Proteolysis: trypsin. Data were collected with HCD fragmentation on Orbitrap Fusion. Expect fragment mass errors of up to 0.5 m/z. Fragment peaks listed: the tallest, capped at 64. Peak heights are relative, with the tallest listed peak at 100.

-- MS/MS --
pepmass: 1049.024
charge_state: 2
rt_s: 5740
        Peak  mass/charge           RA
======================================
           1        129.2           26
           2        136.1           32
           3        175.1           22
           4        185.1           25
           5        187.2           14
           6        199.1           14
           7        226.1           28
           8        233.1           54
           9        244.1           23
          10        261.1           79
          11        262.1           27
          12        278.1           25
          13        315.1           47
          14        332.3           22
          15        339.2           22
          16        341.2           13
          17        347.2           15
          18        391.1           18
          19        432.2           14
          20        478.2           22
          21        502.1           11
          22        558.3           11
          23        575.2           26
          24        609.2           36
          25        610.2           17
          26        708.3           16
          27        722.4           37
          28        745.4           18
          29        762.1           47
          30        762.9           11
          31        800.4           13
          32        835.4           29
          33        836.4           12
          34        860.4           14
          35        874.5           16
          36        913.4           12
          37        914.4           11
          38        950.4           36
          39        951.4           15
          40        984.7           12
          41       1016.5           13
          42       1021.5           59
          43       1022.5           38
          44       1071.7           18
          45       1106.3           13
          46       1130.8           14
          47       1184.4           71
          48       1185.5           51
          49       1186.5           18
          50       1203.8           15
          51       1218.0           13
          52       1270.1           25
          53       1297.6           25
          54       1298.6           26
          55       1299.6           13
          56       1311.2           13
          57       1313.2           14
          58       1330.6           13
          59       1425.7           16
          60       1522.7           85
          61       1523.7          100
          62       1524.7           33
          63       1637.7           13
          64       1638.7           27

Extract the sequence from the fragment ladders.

Precursor: m/z 1049.024; charge: 2+; neutral mass: 2096.033 Da.

The y-ion series, read from the C-terminus, with a start of 19.018 (water plus a proton):
y1 175.1: +156.1 = R
y3 391.1: +216.0 = a gap that could be C + L/I, or D + T, or E + S
y4 478.2: +87.1 = S
y5 609.2: +131.0 = M
y6 722.4: +113.2 = L/I
y7 835.4: +113.0 = L/I
y8 950.4: +115.0 = D
y9 1021.5: +71.1 = A
y10 1184.4: +162.9 = Y
y11 1297.6: +113.2 = L/I
y12 1425.7: +128.1 = K/Q
y13 1522.7: +97.0 = P
y14 1637.7: +115.0 = D
Beyond the last y ion, up to the whole peptide (MH+): 459.3 = unidentified residues

b series, N-terminal residue first, counted from a proton (1.007):
b2 261.1: +260.1 = a gap that could be E + M, or F + L/I, or L/I + M(+15.99), or P + Y
b3 332.3: +71.2 = A
b5 575.2: +242.9 = a gap that could be D + K/Q, or E + N, or G + W, or R + S
b7 800.4: +225.2 = a gap that could be K/Q + P
b8 913.4: +113.0 = L/I

Joining the ladders at b 332.3 and y 1637.7: 128.0 = K/Q

Partial sequence: [gap 260.1]A(K/Q)DP(K/Q)LYADLLMS[gap 216.0]R. Each L may be isoleucine.

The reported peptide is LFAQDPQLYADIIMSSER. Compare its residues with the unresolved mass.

260.1: LF, 260.152 by calculation
216.0: SE, 216.075 by calculation
The peptide's calculated mass is 2096.025 Da.

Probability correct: 99%
Explained peaks: 136.1 immonium Y, 175.1 y1, 233.1 a2, 244.1 b2-NH3, 261.1 b2, 332.3 b3, 391.1 y3, 432.2 a4, 478.2 y4, 558.3 b5-NH3, 575.2 b5, 609.2 y5, 610.2 y5 isotope, 722.4 y6, 762.1 y13++, 800.4 b7, 835.4 y7, 836.4 y7 isotope, 913.4 b8, 950.4 y8, 951.4 y8 isotope, 1021.5 y9, 1022.5 y9 isotope, 1184.4 y10, 1185.5 y10 isotope, 1297.6 y11, 1425.7 y12, 1522.7 y13, 1523.7 y13 isotope, 1637.7 y14